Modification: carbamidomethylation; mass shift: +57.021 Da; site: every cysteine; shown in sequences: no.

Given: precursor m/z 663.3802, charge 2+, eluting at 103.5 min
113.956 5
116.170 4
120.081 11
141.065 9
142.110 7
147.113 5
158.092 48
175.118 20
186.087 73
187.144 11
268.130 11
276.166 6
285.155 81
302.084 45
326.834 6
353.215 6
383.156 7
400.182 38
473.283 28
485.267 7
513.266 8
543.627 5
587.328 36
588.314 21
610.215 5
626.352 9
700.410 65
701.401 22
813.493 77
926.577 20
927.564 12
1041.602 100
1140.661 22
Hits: {"NAVDILLNGLQR": "firm, 99%"}
Modified residues: none | Elemental formula: C57H100N18O18 | Theoretical neutral mass: 1324.7463 Da | Explained intensity: 78% | Bond coverage: 8 of 11 | Protein's organism: Liquorilactobacillus hordei | Observed mass: 1324.746 Da | Residues whose order the peaks leave open: N1-A2, G9-Q11
Matched peaks: 175.118: y1 +R | 473.283: y4 +GLQ | 587.328: y5 +N | 700.410: y6 +L | 813.493: y7 +L | 926.577: y8 +I | 1041.602: y9 +D | 1140.661: y10 +V | 186.087: b2 +NA | 285.155: b3 +V | 400.182: b4 +D | 513.266: b5 +I | 626.352: b6 +L | 268.130: b3-NH3 | 383.156: b4-NH3 | 158.092: a2

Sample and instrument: Proteolytic enzyme: trypsin. MS2 spectra: HCD, acquired on Q Exactive HF.